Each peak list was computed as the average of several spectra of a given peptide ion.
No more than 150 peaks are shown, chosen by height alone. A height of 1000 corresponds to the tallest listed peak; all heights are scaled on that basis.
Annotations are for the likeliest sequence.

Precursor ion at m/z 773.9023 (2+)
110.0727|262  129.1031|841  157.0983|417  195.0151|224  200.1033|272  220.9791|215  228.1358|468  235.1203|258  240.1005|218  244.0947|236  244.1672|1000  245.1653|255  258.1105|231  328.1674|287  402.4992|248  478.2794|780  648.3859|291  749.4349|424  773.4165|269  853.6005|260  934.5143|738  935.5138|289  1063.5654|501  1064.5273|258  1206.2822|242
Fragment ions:
ion	m/z
y2+	244.1672
a1+	129.1031
y4+	478.2794
y9+	934.5143
y10+	1063.5654
b2+	228.1358
y7+	749.4349
b1+	157.0983
y6+	648.3859
y9+ isotope	935.5138
AQQ internal	328.1674
AQ internal	200.1033
H immonium	110.0727
PH internal	235.1203
QE internal	258.1105
QE-H2O internal	240.1005
Proposed sequence: (+43.01)-LAQQEGQTGLPHPK [confident, 99%]
Elemental formula: C66H107N21O22
Matched intensity: 77%
Bonds covered: 8 of 13
From protein: Bifunctional protein PutA (putA, P09546)
Protein's organism: Escherichia coli
Residues whose order the peaks leave open: G6-Q7, G9-L10, P11-H12, P13-K14

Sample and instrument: Organism: Escherichia coli. The method of fragmentation was HCD.